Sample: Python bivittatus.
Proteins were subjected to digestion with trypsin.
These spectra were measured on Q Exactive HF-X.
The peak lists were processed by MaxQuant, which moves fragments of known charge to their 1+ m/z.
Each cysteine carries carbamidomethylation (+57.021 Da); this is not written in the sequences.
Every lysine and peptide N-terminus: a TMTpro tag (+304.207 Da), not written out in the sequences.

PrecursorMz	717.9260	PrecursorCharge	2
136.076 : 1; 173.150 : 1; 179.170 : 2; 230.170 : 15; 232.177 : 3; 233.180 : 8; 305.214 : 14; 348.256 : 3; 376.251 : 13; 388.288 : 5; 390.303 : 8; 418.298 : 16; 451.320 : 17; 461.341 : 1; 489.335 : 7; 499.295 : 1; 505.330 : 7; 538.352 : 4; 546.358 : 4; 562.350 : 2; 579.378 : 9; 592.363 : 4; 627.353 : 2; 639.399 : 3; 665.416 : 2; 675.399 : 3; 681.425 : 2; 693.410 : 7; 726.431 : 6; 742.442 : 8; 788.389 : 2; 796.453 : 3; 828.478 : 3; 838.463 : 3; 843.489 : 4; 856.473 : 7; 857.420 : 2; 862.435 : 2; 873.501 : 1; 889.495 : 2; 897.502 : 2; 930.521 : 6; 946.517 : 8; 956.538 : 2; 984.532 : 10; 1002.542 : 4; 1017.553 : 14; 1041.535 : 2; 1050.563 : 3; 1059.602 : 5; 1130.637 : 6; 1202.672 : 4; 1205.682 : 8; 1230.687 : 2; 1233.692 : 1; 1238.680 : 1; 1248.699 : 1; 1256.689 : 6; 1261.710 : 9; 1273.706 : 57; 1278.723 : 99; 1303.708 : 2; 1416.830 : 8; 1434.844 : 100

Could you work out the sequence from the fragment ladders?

The precursor m/z of 717.9260 at charge 2+ translates to a neutral mass of 1433.837 Da.

y series, read from the C-terminus, starting from water plus a proton (19.018):
y1 451.320: +432.302 = K(+304.21)
y2 579.378: +128.058 = Q
y3 742.442: +163.064 = Y
y4 843.489: +101.047 = T
y5 930.521: +87.032 = S
y6 1017.553: +87.032 = S
Mass difference, last y ion to MH+: 417.29 = L/I with the terminal +304.21

b-ion series, N-terminus onward, starting at 1.007 (a proton):
b1 418.298: +417.291 = L/I with the terminal +304.21
b2 505.330: +87.032 = S
b3 592.363: +87.033 = S
b4 693.410: +101.047 = T
b5 856.473: +163.063 = Y
b6 984.532: +128.059 = Q
Delta mass, final b ion to full peptide (MH+ minus water): 432.30 = K(+304.21)

The assignment is LSSTYQK, and calculation gives its mass as 1433.838 Da. Telling L from I takes more than these masses.

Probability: 99%
Annotation:
451.320	y(1)
579.378	y(2)
742.442	y(3)
843.489	y(4)
930.521	y(5)
1017.553	y(6)
418.298	b(1)
505.330	b(2)
592.363	b(3)
693.410	b(4)
856.473	b(5)
984.532	b(6)
562.350	y(2)-NH3
675.399	b(4)-H2O
838.463	b(5)-H2O
390.303	a(1)
665.416	a(4)
828.478	a(5)
956.538	a(6)
1434.844	prec
136.076	immonium Y
305.214	cleaved tag